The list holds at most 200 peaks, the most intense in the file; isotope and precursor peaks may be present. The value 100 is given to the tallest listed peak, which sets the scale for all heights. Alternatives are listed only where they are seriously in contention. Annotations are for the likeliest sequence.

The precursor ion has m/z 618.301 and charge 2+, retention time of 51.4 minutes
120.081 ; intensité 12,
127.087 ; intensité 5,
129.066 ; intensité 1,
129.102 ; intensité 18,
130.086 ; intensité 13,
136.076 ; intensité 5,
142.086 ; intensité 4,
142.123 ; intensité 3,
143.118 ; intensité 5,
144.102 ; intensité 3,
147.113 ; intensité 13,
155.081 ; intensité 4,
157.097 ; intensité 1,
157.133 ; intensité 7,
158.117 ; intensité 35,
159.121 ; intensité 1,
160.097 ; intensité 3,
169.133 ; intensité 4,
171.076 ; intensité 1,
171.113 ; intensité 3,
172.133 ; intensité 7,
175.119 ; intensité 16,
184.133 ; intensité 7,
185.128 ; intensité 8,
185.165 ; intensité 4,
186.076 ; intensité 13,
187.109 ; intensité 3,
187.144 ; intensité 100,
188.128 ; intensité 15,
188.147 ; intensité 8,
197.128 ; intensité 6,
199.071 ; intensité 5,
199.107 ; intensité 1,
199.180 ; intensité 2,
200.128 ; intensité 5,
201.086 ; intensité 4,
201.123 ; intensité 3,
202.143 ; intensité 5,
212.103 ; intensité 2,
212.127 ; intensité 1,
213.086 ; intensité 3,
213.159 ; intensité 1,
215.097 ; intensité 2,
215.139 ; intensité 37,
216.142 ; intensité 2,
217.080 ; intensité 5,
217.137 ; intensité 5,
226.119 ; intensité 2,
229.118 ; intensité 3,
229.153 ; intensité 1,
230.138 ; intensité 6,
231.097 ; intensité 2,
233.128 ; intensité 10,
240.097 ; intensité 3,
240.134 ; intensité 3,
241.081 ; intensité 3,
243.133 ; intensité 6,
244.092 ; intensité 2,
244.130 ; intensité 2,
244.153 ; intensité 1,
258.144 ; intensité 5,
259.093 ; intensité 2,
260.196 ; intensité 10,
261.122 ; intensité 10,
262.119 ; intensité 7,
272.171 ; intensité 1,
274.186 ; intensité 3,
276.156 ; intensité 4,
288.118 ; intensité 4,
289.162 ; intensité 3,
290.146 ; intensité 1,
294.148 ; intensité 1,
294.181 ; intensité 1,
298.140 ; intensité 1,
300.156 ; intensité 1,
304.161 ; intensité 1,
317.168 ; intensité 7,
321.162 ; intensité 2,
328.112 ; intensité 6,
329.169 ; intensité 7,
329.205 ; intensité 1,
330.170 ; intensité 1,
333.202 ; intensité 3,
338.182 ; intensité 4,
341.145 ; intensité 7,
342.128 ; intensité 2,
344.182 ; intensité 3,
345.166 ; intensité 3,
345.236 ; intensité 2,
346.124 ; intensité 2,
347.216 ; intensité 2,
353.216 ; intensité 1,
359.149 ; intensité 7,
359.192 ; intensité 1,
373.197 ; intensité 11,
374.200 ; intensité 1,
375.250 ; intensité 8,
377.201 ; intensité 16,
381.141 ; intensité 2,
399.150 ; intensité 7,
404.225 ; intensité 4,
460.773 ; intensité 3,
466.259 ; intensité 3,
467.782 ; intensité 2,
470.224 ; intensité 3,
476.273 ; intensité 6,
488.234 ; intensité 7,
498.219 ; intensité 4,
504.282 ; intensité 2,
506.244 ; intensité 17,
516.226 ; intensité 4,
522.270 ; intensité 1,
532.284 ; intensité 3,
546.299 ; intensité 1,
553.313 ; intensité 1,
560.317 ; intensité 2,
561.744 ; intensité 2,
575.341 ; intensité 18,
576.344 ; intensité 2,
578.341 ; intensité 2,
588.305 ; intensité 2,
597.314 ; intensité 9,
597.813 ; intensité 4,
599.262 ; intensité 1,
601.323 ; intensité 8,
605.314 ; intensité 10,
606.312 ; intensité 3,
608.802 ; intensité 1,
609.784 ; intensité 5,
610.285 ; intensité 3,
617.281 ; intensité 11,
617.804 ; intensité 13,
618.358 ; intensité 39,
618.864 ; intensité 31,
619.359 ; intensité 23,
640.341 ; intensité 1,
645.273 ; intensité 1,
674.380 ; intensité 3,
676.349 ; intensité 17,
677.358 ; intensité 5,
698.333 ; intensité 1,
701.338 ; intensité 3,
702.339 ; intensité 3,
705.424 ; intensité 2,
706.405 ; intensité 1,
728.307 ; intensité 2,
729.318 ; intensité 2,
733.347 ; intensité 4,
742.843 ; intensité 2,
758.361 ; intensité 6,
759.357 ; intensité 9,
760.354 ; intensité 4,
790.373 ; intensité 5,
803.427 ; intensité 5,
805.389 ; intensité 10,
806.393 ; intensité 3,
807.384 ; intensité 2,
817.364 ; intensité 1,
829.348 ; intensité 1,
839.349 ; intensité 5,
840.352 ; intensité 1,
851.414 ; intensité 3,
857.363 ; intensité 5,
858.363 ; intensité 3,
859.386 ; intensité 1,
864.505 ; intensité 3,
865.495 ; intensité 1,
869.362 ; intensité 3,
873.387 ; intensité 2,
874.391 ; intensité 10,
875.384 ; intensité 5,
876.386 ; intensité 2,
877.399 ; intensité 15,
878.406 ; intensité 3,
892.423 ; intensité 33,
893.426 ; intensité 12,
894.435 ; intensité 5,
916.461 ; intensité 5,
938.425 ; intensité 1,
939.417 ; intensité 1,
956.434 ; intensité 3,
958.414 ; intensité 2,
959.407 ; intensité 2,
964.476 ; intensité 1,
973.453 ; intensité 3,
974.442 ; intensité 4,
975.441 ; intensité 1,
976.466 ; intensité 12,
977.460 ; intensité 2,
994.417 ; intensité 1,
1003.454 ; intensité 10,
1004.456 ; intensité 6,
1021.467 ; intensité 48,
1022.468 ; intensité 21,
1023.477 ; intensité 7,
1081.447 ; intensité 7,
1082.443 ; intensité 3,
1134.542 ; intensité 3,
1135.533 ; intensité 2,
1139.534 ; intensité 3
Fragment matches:
187.144 → a2
1021.467 → y9
215.139 → b2
892.423 → y8
1022.468 → y9 isotope
129.102 → y1-H2O
506.244 → y4
676.349 → y6
377.201 → y3
147.113 → y1
130.086 → y1-NH3
893.426 → y8 isotope
605.314 → y5
1003.454 → y9-H2O
805.389 → y7
188.147 → a2 isotope
1023.477 → y9 2nd isotope
488.234 → y4-H2O
1004.456 → y9-H2O isotope
328.112 → int(ESQ[Deamidated]-H2O)
243.133 → int(LE)
197.128 → b2-H2O
143.118 → int(AV-CO)
894.435 → y8 2nd isotope
217.080 → int(ES)
199.071 → int(ES-H2O)
677.358 → y6 isotope
258.144 → y2-H2O
609.784 → precursor-NH3 2+
276.156 → y2
201.086 → int(Q[Deamidated]A)
288.118 → int(SQ[Deamidated]A)
806.393 → y7 isotope
344.182 → b3
610.285 → precursor-NH3 2+ isotope
606.312 → y5 isotope
229.118 → int(VE)
213.086 → int(ET-H2O)
1134.542 → y10
201.123 → int(VE-CO)
171.113 → int(AV)
231.097 → int(ET)
216.142 → b2 isotope
346.124 → int(ESQ[Deamidated])
300.156 → int(Q[Deamidated]AV)
359.192 → y3-H2O
Peptide: TLESQ[Deamidated]AVETEK, probability 0.99
Mods: deamidation on Q5; Intensity explained: 41%; From protein: Notchless protein homolog 1 (NLE1, Q9NVX2); Species: Homo sapiens; Observed mass: 1234.587 Da; Order not fixed by the main ion series: none

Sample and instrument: The sample was prepared from Homo sapiens. Experimental condition: run type: fraction series; strain: HEK293; material: cells; dose: 250 µg peptide; fraction: 02. The protein sample was treated with trypsin for digestion. Frag. method: HCD.